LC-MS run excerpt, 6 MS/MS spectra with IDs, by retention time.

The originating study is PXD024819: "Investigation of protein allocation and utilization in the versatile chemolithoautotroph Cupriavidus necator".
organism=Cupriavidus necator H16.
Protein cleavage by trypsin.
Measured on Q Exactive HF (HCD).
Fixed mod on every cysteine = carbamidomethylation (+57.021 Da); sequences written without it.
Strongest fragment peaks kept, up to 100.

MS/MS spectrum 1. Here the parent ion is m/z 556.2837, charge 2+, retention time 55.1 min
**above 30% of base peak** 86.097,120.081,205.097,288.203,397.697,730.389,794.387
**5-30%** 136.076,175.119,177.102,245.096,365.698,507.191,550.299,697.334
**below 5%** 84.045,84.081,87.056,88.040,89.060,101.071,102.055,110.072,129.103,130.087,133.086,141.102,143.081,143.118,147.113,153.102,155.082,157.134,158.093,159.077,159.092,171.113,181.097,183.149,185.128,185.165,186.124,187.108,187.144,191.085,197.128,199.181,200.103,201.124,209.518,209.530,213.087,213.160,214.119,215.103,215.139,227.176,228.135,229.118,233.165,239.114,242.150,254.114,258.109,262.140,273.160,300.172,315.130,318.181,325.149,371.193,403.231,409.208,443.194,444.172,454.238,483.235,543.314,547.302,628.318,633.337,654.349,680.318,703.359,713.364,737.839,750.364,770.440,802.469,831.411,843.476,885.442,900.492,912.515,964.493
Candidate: FGLPM(ox)FDLR, very strong
Bonds covered: 8 of 8
Annotation: 175.12 y1+ +R; 288.20 y2+ +L; 403.23 y3+ +D; 550.30 y4+ +F; 697.33 y5+ +M(ox); 794.39 y6+ +P; 397.70 y6++; 454.24 y7++ +L; 964.49 y8+ +G; 205.10 b2+ +FG; 318.18 b3+ +L; 158.09 y1-NH3+; 633.34 y5-CH4SO+; 730.39 y6-CH4SO+; 365.70 y6-CH4SO++; 843.48 y7-CH4SO+; 900.49 y8-CH4SO+; 300.17 b3-H2O+; 177.10 a2+; 143.12 internal GL-CO; 171.11 internal GL; 201.12 internal DL-CO; 229.12 internal DL; 245.10 internal PM(ox); 507.19 internal PM(ox)FD; 86.10 imm(L/I); 88.04 imm(D); 120.08 imm(F)

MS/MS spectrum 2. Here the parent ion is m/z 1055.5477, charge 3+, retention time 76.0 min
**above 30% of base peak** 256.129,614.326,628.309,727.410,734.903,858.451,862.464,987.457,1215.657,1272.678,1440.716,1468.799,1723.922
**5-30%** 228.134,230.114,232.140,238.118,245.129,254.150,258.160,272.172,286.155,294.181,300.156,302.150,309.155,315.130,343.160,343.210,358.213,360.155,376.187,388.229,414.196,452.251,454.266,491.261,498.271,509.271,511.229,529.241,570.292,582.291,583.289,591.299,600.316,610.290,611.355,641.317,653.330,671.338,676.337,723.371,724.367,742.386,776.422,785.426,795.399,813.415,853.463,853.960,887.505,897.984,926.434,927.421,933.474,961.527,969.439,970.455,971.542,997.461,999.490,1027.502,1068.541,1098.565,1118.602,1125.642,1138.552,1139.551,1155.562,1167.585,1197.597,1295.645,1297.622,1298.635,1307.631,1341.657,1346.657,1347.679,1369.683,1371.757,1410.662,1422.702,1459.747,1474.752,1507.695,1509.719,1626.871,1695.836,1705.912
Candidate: WVGADVPDFPLTAAPGTPVGPFIMLPEGVGR selected as M+1, very strong
Bonds covered: 21 of 30
Source protein: Formate dehydrogenase alpha subunit (fdoG, Q0K184)
Organism: Cupriavidus necator
Annotation: 232.14 y2+ +GR; 388.23 y4+ +GV; 614.33 y6+ +PE; 727.41 y7+ +L; 858.45 y8+ +M; 971.54 y9+ +I; 1118.60 y10+ +F; 1215.66 y11+ +P; 1272.68 y12+ +G; 1371.76 y13+ +V; 1468.80 y14+ +P; 734.90 y14++; 785.43 y15++ +T; 1626.87 y16+ +G; 1723.92 y17+ +P; 862.46 y17++; 897.98 y18++ +A; 286.16 b2+ +WV; 529.24 b5+ +GAD; 628.31 b6+ +V; 987.46 b9+ +PDF; 1197.60 b11+ +PL; 1298.64 b12+ +T; 1369.68 b13+ +A; 1440.72 b14+ +A; 1695.84 b17+ +PGT; 776.42 y15-H2O++; 1705.91 y17-H2O+; 853.46 y17-H2O++; 511.23 b5-H2O+; 969.44 b9-H2O+; 1422.70 b14-H2O+; 258.16 a2+; 600.32 a6+; 228.13 internal VGA; 238.12 internal PGT-H2O; 245.13 internal FP; 254.15 internal PVG; 256.13 internal PGT; 302.15 internal GPF; 343.16 internal VGAD; 358.21 internal FPL; 360.16 internal PDF; 452.25 internal PGTPV; 454.27 internal PLTAA; 498.27 internal PVGPF; 509.27 internal PGTPVG; 570.29 internal PDFPL; 611.36 internal PVGPFI; 671.34 internal PDFPLT; 853.96 y17-H2O++ isotope

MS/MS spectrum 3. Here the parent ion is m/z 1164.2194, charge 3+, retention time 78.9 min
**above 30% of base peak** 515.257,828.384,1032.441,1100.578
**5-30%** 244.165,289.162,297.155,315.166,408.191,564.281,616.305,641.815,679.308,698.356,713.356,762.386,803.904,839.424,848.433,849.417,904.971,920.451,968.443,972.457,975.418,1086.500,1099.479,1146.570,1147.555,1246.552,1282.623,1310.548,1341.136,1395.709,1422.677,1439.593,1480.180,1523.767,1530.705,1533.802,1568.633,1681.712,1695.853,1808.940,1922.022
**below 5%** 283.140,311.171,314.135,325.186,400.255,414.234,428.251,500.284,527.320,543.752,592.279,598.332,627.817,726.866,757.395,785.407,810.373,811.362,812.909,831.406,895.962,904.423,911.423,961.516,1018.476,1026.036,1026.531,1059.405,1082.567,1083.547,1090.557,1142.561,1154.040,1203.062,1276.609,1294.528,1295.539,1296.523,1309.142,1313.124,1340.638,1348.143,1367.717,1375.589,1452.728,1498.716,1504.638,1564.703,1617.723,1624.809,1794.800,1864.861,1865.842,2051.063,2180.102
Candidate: DNIRVN(deam)CVNPVIGATALLEEFM(ox)GMPDTPENR selected as M+1, strong
Bonds covered: 20 of 30
Source protein: SDR family oxidoreductase (H16_A0743, Q0KDN0)
Organism: Cupriavidus necator
Annotation: 289.16 y2+ +NR; 515.26 y4+ +PE; 616.31 y5+ +T; 828.38 y7+ +PD; 1310.55 y11+; 1439.59 y12+ +E; 1568.63 y13+ +E; 1681.71 y14+ +L; 1794.80 y15+ +L; 1865.84 y16+ +A; 1309.14 y24++; 598.33 b5+; 713.36 b6+ +N(deam); 972.46 b8+ +CV; 1086.50 b9+ +N; 543.75 b9++; 592.28 b10++ +P; 1282.62 b11+ +V; 641.82 b11++; 1395.71 b12+ +I; 698.36 b12++; 1452.73 b13+ +G; 726.87 b13++; 1523.77 b14+ +A; 762.39 b14++; 1624.81 b15+ +T; 812.91 b15++; 1695.85 b16+ +A; 848.43 b16++; 1808.94 b17+ +L; 904.97 b17++; 1922.02 b18+ +L; 961.52 b18++; 2051.06 b19+ +E; 1026.04 b19++; 2180.10 b20+ +E; 1090.56 b20++; 810.37 y7-H2O+; 811.36 y7-NH3+; 1099.48 y10-CH4SO+; 1246.55 y11-CH4SO+; 1375.59 y12-CH4SO+; 1504.64 y13-CH4SO+; 1617.72 y14-CH4SO+; 803.90 b15-H2O++; 839.42 b16-H2O++; 895.96 b17-H2O++; 315.17 a3+; 1367.72 a12+; 1142.56 precursor-CH4SO+++; 311.17 internal VNP; 314.14 internal PDT; 1026.53 b19++ isotope

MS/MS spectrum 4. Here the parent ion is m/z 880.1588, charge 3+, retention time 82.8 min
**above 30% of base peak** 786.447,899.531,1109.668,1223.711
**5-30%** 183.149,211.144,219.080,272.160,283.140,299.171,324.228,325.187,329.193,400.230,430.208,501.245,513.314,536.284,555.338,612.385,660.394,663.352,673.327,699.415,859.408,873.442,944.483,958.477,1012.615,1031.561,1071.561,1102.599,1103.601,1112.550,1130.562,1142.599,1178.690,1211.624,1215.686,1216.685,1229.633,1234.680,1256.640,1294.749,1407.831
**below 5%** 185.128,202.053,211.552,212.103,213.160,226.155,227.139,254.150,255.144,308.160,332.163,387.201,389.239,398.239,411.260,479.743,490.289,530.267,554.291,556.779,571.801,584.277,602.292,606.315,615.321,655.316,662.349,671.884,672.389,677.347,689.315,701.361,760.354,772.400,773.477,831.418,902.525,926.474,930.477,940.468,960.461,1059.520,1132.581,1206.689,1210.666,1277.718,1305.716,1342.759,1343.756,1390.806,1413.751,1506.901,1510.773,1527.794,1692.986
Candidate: GLTPGQFATAWVLANPIISSVIAGPR selected as M+2, very strong
Bonds covered: 19 of 25
Source protein: Aldo/keto reductase (H16_B2508, Q0JY84)
Organism: Cupriavidus necator
Annotation: 329.19 y3+ +GPR; 400.23 y4+ +A; 513.31 y5+ +I; 612.39 y6+ +V; 699.42 y7+ +S; 786.45 y8+ +S; 899.53 y9+ +I; 1012.62 y10+ +I; 1109.67 y11+ +P; 555.34 y11++; 1223.71 y12+ +N; 1294.75 y13+ +A; 1407.83 y14+ +L; 1506.90 y15+ +V; 1692.99 y16+ +W; 272.16 b3+ +GLT; 554.29 b6+ +PGQ; 701.36 b7+ +F; 772.40 b8+ +A; 873.44 b9+ +T; 944.48 b10+ +A; 1130.56 b11+ +W; 1229.63 b12+ +V; 1413.75 b14+ +LA; 1527.79 b15+ +N; 255.14 y2-NH3+; 1206.69 y12-NH3+; 1277.72 y13-NH3+; 1390.81 y14-NH3+; 254.15 b3-H2O+; 536.28 b6-H2O+; 926.47 b10-H2O+; 1112.55 b11-H2O+; 1211.62 b12-H2O+; 1510.77 b15-NH3+; 183.15 internal PI-CO; 185.13 internal LA; 211.14 internal PI; 212.10 internal NP; 213.16 internal VL; 283.14 internal PGQ; 299.17 internal LAN; 324.23 internal PII; 325.19 internal NPI; 398.24 internal VLAN; 411.26 internal PIIS; 430.21 internal PGQF; 501.25 internal PGQFA; 602.29 internal PGQFAT

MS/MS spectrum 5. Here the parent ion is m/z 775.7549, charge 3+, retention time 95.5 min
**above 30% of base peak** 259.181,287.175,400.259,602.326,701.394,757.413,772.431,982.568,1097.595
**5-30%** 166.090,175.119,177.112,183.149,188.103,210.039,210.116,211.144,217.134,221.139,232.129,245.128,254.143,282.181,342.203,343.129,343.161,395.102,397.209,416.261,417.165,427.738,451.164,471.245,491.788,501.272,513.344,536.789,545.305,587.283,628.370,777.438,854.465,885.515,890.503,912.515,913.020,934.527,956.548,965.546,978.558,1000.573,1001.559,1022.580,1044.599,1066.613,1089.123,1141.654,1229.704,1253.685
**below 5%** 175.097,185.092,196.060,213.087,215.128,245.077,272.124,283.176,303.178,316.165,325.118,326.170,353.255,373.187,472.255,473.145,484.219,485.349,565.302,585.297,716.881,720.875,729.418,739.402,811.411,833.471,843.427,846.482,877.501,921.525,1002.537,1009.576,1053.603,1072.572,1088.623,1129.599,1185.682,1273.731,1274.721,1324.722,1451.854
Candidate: (+26)-FILLDEPFAGVDPIAVGEIQR, strong
Bonds covered: 19 of 20
Annotation: 175.12 y1+ +R; 303.18 y2+ +Q; 416.26 y3+ +I; 545.31 y4+ +E; 602.33 y5+ +G; 701.39 y6+ +V; 772.43 y7+ +A; 885.52 y8+ +I; 982.57 y9+ +P; 491.79 y9++; 1097.60 y10+ +D; 1253.69 y12+ +GV; 1324.72 y13+ +A; 287.18 b2+ +(+26)-FI; 400.26 b3+ +L; 513.34 b4+ +L; 628.37 b5+ +D; 757.41 b6+ +E; 854.47 b7+ +P; 1072.57 b9+ +FA; 1129.60 b10+ +G; 585.30 y5-NH3+; 965.55 y9-NH3+; 739.40 b6-H2O+; 259.18 a2+; 485.35 a4+; 729.42 a6+; 183.15 internal PI-CO; 185.09 internal DP-CO; 211.14 internal PI; 213.09 internal DP; 217.13 internal PF-CO; 245.08 internal DE; 245.13 internal PF; 272.12 internal GVD; 282.18 internal PIA; 316.17 internal PFA; 326.17 internal DPI; 342.20 internal LLD; 343.16 internal AGVD; 373.19 internal PFAG; 397.21 internal DPIA; 471.25 internal LLDE; 472.26 internal PFAGV; 587.28 internal PFAGVD

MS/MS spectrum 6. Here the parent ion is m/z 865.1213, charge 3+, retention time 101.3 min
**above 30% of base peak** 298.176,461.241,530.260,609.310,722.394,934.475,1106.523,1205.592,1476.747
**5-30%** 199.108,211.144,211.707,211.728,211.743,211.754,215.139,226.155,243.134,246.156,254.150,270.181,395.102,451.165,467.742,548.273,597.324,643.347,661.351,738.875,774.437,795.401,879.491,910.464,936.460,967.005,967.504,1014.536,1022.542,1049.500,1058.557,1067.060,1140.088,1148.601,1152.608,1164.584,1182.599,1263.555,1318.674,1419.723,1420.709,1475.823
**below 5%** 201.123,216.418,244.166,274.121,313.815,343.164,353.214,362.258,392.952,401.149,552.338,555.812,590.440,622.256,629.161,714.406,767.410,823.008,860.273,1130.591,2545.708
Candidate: (fo)-GLVYSIIETLGTLVGDPDLPEHAR, strong
Bonds covered: 16 of 23
Source protein: Major surface protein 3 (H16_A2393, Q0K933)
Organism: Cupriavidus necator
Annotation: 246.16 y2+ +AR; 609.31 y5+ +PEH; 722.39 y6+ +L; 934.48 y8+ +PD; 467.74 y8++; 1049.50 y9+ +D; 1106.52 y10+ +G; 1205.59 y11+ +V; 1318.67 y12+ +L; 1419.72 y13+ +T; 1476.75 y14+ +G; 738.88 y14++; 910.46 y17++ +ETL; 967.01 y18++ +I; 1067.06 y20++ +SI; 1148.60 y21++ +Y; 199.11 b2+ +(fo)-GL; 298.18 b3+ +V; 461.24 b4+ +Y; 548.27 b5+ +S; 661.35 b6+ +I; 774.44 b7+ +I; 1014.54 y19-H2O++; 1058.56 y20-NH3++; 1140.09 y21-NH3++; 530.26 b5-H2O+; 643.35 b6-H2O+; 270.18 a3+; 201.12 internal SI; 211.14 internal LP; 215.14 internal TL; 243.13 internal IE; 967.50 y18++ isotope